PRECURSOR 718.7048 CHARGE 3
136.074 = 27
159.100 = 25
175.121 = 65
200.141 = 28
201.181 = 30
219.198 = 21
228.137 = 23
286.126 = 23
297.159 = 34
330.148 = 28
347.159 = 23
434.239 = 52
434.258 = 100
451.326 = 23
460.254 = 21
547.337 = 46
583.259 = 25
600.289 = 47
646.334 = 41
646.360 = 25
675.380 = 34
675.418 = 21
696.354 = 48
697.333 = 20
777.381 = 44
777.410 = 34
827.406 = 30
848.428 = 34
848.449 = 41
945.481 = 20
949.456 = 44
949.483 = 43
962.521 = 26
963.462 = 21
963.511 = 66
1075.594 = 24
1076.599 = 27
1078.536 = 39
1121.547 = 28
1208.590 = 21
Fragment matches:
y1 +R	175.121
y4 +IGD	460.254
y6 +SV	646.360
y7 +M	777.381
y8 +A	848.428
y9 +T	949.483
y10 +E	1078.536
b1 +[iTRAQ8plex]-E	434.258
b2 +I	547.337
b6	963.511
b7 +L	1076.599
y3-NH3	330.148
b6-H2O	945.481
Rank 1: [iTRAQ8plex]-EIQSSNLETAMSVIGDR
Reliability: firm, 99%
Modified residues: an iTRAQ 8-plex tag on the N-terminus; Formula: C82[13C]7H152N25[15N]O33S; Calculated monoisotopic mass: 2153.0941 Da; Precursor error: -0.7 ppm; Share of listed intensity explained: 41%; Bonds covered: 10 of 16; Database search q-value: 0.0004; Protein match: Nascent polypeptide-associated complex subunit alpha-like UBA domain-containing protein (HYPK, A0ABI8ABW3); Residues: 46-62; Order not fixed by the main ion series: Q3-N6, S12-V13, I14-D16

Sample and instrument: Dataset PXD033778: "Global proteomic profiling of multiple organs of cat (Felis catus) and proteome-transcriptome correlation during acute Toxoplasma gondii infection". The sample analysed here came from Felis catus. Proteins were proteolysed with trypsin. Acquired on TripleTOF 5600.